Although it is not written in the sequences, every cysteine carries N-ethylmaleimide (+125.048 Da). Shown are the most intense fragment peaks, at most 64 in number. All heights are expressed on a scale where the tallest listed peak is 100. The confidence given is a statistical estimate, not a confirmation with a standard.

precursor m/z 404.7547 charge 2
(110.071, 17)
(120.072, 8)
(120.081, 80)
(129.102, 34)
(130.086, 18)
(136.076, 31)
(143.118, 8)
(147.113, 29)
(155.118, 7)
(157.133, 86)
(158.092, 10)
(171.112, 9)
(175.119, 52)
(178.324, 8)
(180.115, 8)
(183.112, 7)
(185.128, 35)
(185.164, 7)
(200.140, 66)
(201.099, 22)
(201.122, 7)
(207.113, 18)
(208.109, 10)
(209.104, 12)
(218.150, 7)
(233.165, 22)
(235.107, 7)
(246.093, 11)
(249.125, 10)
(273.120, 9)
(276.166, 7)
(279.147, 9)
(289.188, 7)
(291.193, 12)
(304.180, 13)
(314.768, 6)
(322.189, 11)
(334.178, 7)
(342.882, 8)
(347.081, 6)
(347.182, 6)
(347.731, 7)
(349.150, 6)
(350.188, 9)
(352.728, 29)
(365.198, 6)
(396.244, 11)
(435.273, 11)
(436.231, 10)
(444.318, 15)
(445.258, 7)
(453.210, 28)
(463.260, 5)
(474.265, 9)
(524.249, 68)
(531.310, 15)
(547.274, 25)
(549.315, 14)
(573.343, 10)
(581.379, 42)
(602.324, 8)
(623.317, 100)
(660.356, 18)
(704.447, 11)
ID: NIHALLK
Reliability: 0.95
Elemental formula: C37H65N11O9 | Theoretical neutral mass: 807.4967 Da | Explained intensity: 27% | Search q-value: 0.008 | Neutral mass: 807.495 Da | Residues the ladder does not order: none
Marked peaks:
a2 200.140
y5 581.379
y1-H2O 129.102
y1 147.113
y1-NH3 130.086
imm H 110.071
b5-H2O 531.310
y4 444.318
b5 549.315
y5 2+ 291.193
internal IHAL 435.273
parent-NH3 2+ 396.244
internal IHA 322.189
b4 436.231
y6 2+ 347.731
b3 365.198
b3-H2O 347.182

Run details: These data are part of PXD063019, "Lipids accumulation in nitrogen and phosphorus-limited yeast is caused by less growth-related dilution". The study covers Yarrowia lipolytica and Rhodotorula toruloides. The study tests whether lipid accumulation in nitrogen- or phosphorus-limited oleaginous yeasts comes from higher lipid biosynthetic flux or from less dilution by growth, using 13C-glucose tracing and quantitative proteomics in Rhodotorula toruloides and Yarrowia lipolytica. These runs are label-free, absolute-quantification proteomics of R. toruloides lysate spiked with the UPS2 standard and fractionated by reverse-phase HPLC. Recorded for this sample: strain: IFO0880; material: cells; method: label-free data-dependent acquisition, Orbitrap Fusion Lumos. enzyme=trypsin. Dissociation method: HCD.